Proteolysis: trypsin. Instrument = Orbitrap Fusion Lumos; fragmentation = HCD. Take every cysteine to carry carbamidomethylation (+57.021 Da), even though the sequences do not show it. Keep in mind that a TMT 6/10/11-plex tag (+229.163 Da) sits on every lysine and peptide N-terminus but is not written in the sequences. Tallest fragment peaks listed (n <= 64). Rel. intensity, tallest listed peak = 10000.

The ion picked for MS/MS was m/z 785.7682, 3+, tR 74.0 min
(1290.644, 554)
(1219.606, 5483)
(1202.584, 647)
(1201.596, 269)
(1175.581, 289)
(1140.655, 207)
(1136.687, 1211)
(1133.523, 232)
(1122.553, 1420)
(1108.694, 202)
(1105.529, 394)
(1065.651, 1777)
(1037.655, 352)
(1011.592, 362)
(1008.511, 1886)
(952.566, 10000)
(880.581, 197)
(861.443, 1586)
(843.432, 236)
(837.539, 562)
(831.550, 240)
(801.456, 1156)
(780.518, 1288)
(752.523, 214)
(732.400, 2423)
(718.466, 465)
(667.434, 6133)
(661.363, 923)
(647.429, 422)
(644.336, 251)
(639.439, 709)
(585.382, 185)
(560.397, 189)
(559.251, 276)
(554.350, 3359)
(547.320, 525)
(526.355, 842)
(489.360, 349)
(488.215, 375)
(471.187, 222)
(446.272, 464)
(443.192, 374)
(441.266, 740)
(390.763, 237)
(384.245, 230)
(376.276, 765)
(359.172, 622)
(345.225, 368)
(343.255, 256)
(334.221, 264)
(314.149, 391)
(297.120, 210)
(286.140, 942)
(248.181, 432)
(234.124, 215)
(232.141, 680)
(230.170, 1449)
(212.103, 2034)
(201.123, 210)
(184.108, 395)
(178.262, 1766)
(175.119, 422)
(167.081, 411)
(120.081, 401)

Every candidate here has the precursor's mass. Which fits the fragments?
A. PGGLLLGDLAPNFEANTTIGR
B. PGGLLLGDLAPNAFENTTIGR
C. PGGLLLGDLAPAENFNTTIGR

Option A. The b and y ions that match come to 21 for A, 19 for B and 18 for C.

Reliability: 99%
Fragment matches:
  175.119 y1
  232.141 y2
  345.225 y3
  446.272 y4
  547.320 y5
  661.363 y6
  732.400 y7
  861.443 y8
  1008.511 y9
  1122.553 y10
  1219.606 y11
  1290.644 y12
  384.245 b2
  441.266 b3
  554.350 b4
  667.434 b5
  780.518 b6
  837.539 b7
  952.566 b8
  1065.651 b9
  1136.687 b10
  644.336 y6-NH3
  843.432 y8-H2O
  1105.529 y10-NH3
  1201.596 y11-H2O
  1202.584 y11-NH3
  526.355 a4
  639.439 a5
  752.523 a6
  1037.655 a9
  1108.694 a10
  184.108 int PN-CO
  212.103 int PN
  286.140 int LGD
  359.172 int PNF
  488.215 int PNFE
  559.251 int PNFEA
  120.081 imm(F)
  230.170 whole tag